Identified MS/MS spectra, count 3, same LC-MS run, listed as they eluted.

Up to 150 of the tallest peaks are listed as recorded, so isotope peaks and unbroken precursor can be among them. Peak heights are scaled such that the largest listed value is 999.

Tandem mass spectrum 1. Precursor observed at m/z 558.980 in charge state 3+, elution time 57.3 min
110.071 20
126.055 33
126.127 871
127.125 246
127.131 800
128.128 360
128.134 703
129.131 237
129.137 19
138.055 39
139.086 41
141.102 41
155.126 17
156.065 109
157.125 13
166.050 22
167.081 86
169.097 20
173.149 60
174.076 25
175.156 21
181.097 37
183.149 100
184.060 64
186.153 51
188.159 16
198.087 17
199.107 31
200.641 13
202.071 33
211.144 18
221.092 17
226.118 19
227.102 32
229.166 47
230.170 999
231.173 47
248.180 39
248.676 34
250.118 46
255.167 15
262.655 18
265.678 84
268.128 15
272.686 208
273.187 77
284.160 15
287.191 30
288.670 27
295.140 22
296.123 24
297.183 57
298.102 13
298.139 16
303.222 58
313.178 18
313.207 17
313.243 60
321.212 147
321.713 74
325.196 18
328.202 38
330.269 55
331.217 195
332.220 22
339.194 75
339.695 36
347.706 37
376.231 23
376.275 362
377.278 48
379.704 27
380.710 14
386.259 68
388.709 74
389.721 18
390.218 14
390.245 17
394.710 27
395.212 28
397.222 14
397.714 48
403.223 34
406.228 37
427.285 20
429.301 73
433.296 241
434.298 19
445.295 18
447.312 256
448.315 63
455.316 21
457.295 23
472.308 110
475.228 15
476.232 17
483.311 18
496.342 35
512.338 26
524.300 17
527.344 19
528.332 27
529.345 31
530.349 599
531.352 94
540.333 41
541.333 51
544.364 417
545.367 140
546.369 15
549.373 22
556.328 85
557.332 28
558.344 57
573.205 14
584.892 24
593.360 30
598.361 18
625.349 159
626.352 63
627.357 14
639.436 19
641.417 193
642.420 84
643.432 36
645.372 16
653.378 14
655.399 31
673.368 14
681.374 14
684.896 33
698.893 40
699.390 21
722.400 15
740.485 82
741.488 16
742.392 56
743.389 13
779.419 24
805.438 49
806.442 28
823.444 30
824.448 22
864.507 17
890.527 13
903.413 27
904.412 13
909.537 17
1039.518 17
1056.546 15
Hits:
* [TMT6plex]-TPQS[Phospho]PTLPPAK[TMT6plex], very high
Intensity explained: 62%
Cleavages seen: 6 of 10
Measured neutral mass: 1673.918 Da
Ion assignments:
126.127 reporter ion
127.125 reporter ion
127.131 reporter ion
128.128 reporter ion
128.134 reporter ion
129.131 reporter ion
129.137 reporter ion
230.170 tag ion
231.173 tag ion M+1
272.686 y3++
273.187 y3++ M+1
303.222 a1
321.212 y4++
321.713 y4++ M+1
331.217 b1
332.220 b1 M+1
376.275 y1
377.278 y1 M+1
429.301 y2-H2O
447.312 y2
448.315 y2 M+1
528.332 a3
544.364 y3
545.367 y3 M+1
546.369 y3 M+2
556.328 b3
557.332 b3 M+1
625.349 b4-H3PO4
626.352 b4-H3PO4 M+1
627.357 b4-H3PO4 M+2
641.417 y4
642.420 y4 M+1
722.400 b5-H3PO4
823.444 b6-H3PO4
824.448 b6-H3PO4 M+1
903.413 b6-H2O
904.412 b6-H2O M+1

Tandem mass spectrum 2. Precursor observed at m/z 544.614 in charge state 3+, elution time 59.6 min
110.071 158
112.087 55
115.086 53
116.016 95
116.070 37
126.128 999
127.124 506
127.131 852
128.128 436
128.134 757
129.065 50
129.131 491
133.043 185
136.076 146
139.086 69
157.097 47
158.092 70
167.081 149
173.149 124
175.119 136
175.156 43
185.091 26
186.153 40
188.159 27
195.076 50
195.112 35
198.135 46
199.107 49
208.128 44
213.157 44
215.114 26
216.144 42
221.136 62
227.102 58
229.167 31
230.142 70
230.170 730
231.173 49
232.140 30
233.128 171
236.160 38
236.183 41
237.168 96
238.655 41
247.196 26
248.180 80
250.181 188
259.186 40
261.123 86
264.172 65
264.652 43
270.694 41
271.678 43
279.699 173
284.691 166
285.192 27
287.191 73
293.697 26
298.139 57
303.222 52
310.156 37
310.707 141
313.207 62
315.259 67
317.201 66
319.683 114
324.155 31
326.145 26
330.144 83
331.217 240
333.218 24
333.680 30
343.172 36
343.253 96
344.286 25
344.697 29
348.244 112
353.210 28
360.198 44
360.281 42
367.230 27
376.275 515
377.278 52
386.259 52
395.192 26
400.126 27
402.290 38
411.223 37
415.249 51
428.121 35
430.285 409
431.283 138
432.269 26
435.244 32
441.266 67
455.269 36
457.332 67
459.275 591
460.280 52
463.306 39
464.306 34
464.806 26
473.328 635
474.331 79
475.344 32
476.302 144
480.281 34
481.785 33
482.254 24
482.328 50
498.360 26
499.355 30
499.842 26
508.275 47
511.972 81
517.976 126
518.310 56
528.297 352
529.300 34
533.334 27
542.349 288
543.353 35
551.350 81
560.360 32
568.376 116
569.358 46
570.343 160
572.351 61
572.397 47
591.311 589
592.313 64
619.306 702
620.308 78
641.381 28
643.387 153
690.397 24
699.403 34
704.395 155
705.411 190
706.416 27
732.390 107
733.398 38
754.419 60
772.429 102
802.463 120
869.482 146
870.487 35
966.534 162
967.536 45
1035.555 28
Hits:
* [TMT6plex]-TQC[Carbamidomethyl]IPYS[Phospho]PK[TMT6plex], very high
Intensity explained: 57%
Cleavages seen: 6 of 8
Measured neutral mass: 1630.820 Da
Ion assignments:
126.128 reporter ion
127.124 reporter ion
127.131 reporter ion
128.128 reporter ion
128.134 reporter ion
129.131 reporter ion
133.043 imm(C(cam))
136.076 imm(Y)
230.170 tag ion
231.173 tag ion M+1
237.168 y2++
271.678 y3-H3PO4++
303.222 a1
331.217 b1
353.210 y4-H3PO4++
376.275 y1
377.278 y1 M+1
428.121 internal-PYS[Phospho]
431.283 a2
441.266 b2-H2O
459.275 b2
460.280 b2 M+1
473.328 y2
474.331 y2 M+1
542.349 y3-H3PO4
543.353 y3-H3PO4 M+1
591.311 a3
592.313 a3 M+1
619.306 b3
620.308 b3 M+1
704.395 a4
705.411 y4-H3PO4
706.416 y4-H3PO4 M+1
732.390 b4
733.398 b4 M+1
802.463 y5-H3PO4

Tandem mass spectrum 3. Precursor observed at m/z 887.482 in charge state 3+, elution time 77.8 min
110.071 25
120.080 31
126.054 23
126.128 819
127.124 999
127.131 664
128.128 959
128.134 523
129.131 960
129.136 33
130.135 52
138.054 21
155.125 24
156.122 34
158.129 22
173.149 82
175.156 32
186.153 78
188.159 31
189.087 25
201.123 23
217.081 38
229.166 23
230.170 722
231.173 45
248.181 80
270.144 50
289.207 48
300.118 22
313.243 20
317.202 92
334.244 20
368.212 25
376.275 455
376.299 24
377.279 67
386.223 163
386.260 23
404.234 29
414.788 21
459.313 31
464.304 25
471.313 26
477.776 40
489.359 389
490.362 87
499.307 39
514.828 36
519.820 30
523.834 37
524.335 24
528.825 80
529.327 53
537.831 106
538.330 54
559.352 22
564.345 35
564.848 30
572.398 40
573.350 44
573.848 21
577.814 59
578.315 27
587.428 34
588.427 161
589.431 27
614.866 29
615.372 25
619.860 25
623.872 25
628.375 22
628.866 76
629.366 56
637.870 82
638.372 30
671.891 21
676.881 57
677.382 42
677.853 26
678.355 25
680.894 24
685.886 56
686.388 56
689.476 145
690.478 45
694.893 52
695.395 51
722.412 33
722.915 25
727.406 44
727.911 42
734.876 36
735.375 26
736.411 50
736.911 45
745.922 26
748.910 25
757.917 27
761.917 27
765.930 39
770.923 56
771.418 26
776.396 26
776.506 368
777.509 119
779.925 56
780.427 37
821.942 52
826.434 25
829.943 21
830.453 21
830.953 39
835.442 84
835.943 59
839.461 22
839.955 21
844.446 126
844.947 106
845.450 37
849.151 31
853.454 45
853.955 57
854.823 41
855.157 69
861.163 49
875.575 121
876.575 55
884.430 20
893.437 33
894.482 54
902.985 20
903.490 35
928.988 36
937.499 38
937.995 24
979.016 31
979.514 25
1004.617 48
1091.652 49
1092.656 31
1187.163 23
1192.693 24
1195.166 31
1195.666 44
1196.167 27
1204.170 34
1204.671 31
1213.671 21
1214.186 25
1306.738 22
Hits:
* [TMT6plex]-SS[Phospho]LK[TMT6plex]AEAENTSEVSTVLK[TMT6plex], high
* [TMT6plex]-S[Phospho]SLK[TMT6plex]AEAENTSEVSTVLK[TMT6plex], very low
These differ only in where the modification sits.
Intensity explained: 76%
Cleavages seen: 13 of 17
Measured neutral mass: 2659.424 Da
Ion assignments, assuming the first:
126.128 reporter ion
127.124 reporter ion
127.131 reporter ion
128.128 reporter ion
128.134 reporter ion
129.131 reporter ion
129.136 reporter ion
130.135 reporter ion
189.087 internal-TS
201.123 internal-TV
217.081 internal-SE
230.170 tag ion
231.173 tag ion M+1
289.207 a1
317.202 b1
376.275 y1
377.279 y1 M+1
386.223 b2-H3PO4
464.304 b5-H3PO4++
477.776 b4++
489.359 y2
490.362 y2 M+1
499.307 b3-H3PO4
528.825 b6-H3PO4++
529.327 b6-H3PO4++ M+1
564.345 b7-H3PO4++
564.848 b7-H3PO4++ M+1
577.814 b6++
578.315 b6++ M+1
588.427 y3
589.431 y3 M+1
628.866 b8-H3PO4++
629.366 b8-H3PO4++ M+1
677.853 b8++
678.355 b8++ M+1
685.886 b9-H3PO4++
686.388 b9-H3PO4++ M+1
689.476 y4
690.478 y4 M+1
734.876 b9++
735.375 b9++ M+1
736.411 b10-H3PO4++
736.911 b10-H3PO4++ M+1
776.396 b10-H2O++
776.506 y5
777.509 y5 M+1
779.925 b11-H3PO4++
780.427 b11-H3PO4++ M+1
844.446 b12-H3PO4++
844.947 b12-H3PO4++ M+1
845.450 b12-H3PO4++ M+2
853.955 y14++
854.823 prec-H3PO4+++
855.157 prec-H3PO4+++ M+1
875.575 y6
876.575 y6 M+1
884.430 b12-H2O++
893.437 b12++
1004.617 y7
1091.652 y8
1092.656 y8 M+1
1192.693 y9
1306.738 y10

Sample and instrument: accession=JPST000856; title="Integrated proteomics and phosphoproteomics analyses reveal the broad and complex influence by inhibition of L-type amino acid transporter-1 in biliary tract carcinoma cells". Origin (species): Homo sapiens. Experimental condition: strain: HuCCT1; material: biliary tract cancer cells; extract: IMAC phosphopeptide enrichment. Protein cleavage by trypsin. Spectra were acquired on Q Exactive.